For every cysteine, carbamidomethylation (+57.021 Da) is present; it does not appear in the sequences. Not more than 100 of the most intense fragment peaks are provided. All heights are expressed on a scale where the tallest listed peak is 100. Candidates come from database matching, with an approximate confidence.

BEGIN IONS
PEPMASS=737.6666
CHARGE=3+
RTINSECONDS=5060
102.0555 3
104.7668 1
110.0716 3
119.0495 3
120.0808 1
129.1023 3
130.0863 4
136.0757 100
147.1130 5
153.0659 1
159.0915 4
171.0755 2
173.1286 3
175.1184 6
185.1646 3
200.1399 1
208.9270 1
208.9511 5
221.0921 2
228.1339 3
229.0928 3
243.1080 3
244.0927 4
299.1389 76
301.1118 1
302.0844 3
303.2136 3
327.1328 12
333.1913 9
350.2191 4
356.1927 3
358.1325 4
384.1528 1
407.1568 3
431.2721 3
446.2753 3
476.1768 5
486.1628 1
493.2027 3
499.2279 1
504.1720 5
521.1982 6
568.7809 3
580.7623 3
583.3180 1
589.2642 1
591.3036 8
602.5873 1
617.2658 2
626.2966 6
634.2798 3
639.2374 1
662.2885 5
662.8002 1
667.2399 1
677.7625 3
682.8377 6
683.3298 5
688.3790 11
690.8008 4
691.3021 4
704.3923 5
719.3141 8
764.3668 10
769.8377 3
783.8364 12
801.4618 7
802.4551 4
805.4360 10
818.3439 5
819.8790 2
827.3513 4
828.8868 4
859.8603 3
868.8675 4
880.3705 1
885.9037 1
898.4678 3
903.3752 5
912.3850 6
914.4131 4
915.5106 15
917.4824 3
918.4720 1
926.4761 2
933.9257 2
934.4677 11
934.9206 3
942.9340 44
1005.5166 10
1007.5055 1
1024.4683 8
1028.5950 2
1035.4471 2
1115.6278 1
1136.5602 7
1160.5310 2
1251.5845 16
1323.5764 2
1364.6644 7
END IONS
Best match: YYGGNEYIDMAETLCQKR (secure)
Chemical formula: C95H143N25O32S2; Calculated monoisotopic mass: 2209.9772 Da; Error: +0.3 ppm; Cleavages seen: 17 of 17; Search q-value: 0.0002
Annotated peaks: 102.0555 (imm(E)) | 136.0757 (imm(Y)) | 175.1184 (y1) | 221.0921 (internal YG) | 229.0928 (internal GGN) | 244.0927 (internal NE) | 299.1389 (a2) | 301.1118 (internal GNE) | 303.2136 (y2) | 327.1328 (b2) | 358.1325 (internal GGNE) | 384.1528 (b3) | 407.1568 (internal NEY) | 431.2721 (y3) | 568.7809 (y9++) | 591.3036 (y4) | 626.2966 (y10++) | 667.2399 (b6-NH3) | 682.8377 (y11++) | 704.3923 (y5) | 764.3668 (y12++) | 805.4360 (y6) | 819.8790 (y13-H2O++) | 828.8868 (y13++) | 885.9037 (y14++) | 914.4131 (y15++) | 933.9257 (y16-H2O++) | 934.4677 (y7) | 942.9340 (y16++) | 1005.5166 (y8) | 1024.4683 (y17++) | 1136.5602 (y9) | 1251.5845 (y10) | 1364.6644 (y11)

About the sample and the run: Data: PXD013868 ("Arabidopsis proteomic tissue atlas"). The biological material was derived from Arabidopsis thaliana. The sample: strain: Columbia-0; genotype: wild type. Proteins were digested with trypsin. How were the spectra acquired? On Q Exactive HF, using HCD.